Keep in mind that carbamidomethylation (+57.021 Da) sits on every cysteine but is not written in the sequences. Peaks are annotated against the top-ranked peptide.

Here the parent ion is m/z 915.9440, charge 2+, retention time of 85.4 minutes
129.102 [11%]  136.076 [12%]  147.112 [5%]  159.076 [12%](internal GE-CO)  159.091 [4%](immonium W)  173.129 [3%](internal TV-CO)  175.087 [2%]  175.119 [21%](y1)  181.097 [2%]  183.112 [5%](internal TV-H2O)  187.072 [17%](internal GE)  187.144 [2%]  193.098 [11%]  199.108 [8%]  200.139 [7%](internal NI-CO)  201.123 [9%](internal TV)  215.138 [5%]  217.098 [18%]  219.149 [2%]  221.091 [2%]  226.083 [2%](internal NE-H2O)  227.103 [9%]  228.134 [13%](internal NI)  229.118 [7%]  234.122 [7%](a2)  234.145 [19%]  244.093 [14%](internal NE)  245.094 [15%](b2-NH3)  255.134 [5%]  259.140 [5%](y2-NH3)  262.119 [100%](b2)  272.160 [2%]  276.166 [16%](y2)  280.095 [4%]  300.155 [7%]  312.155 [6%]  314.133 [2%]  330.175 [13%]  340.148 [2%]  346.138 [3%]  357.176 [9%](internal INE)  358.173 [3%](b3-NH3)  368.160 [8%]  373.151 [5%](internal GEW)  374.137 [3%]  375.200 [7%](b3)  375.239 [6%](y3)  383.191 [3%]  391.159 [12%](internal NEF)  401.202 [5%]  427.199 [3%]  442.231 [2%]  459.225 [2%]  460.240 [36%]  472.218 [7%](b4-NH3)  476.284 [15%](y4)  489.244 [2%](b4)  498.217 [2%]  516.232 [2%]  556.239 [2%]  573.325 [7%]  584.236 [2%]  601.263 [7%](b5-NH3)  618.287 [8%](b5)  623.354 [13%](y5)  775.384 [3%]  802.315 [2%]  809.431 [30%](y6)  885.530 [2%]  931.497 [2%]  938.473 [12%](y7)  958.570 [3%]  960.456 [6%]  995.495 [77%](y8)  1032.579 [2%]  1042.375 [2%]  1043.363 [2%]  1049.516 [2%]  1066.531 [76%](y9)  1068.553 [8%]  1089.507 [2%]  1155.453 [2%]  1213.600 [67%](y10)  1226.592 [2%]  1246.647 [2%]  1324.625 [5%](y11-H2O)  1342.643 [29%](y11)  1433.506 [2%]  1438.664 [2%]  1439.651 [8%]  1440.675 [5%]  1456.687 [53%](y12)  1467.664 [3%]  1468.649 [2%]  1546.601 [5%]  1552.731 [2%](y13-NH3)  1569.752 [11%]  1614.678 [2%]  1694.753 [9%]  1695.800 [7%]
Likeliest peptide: FNINEFAGEWFTVTR 99%
Modified residues: none
Molecular formula: C86H119N21O24
Monoisotopic mass: 1829.8737 Da
Backbone bonds with an ion: 13 of 14
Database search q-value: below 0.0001
From protein: Uncharacterized protein (DPMN_145644, A0A9D4J1D9)
Position in protein: 70-84
Measured neutral mass: 1829.873 Da
Stretches of unproven order: F1-N2

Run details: Sample organism: Dreissena polymorpha. Proteolysis: trypsin. Instrument = Q Exactive.